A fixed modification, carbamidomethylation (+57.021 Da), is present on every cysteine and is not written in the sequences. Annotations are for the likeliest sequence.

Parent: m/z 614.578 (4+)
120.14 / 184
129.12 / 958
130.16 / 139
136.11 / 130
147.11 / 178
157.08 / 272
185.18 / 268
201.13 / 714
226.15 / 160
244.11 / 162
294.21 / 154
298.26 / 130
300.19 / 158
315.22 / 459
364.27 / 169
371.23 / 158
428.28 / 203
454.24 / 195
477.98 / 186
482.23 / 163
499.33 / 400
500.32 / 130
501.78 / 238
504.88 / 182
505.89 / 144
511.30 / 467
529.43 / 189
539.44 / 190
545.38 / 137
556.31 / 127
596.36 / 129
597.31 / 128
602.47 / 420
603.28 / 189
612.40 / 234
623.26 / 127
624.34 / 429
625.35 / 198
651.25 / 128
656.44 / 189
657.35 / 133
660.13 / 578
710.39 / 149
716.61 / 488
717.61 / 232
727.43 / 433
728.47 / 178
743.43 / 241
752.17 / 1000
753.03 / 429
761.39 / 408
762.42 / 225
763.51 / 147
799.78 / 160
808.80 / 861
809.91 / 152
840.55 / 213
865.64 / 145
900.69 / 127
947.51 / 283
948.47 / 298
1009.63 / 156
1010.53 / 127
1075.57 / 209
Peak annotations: 120.14 (F immonium), 129.12 (y1-H2O), 147.11 (y1), 201.13 (a2), 294.21 (y2), 364.27 (b7^2), 454.24 (y3), 511.30 (y4), 602.47 (y9^2), 624.34 (y5), 625.35 (y5 M+1), 656.44 (b6), 660.13 (y10^2), 710.39 (b7-NH3), 716.61 (y11^2), 727.43 (b7), 728.47 (b7 M+1), 752.17 (y12^2), 761.39 (y6), 762.42 (y6 M+1), 808.80 (y13^2), 840.55 (b8), 900.69 (y15^2), 947.51 (y7), 1075.57 (y8)
Interpretation: DIKNGQALLALDKQWHLGCFK
How sure: secure, 99%
Share of listed intensity explained: 56%
Cleavages seen: 15 of 20
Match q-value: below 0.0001
Measured neutral mass: 2454.283 Da
Order not shown by the fragments: D1-Q6

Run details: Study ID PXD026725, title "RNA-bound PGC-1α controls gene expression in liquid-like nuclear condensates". The sample is from Mus musculus. Proteins were subjected to digestion with trypsin. The fragment scans are low resolution (about ±0.5 m/z).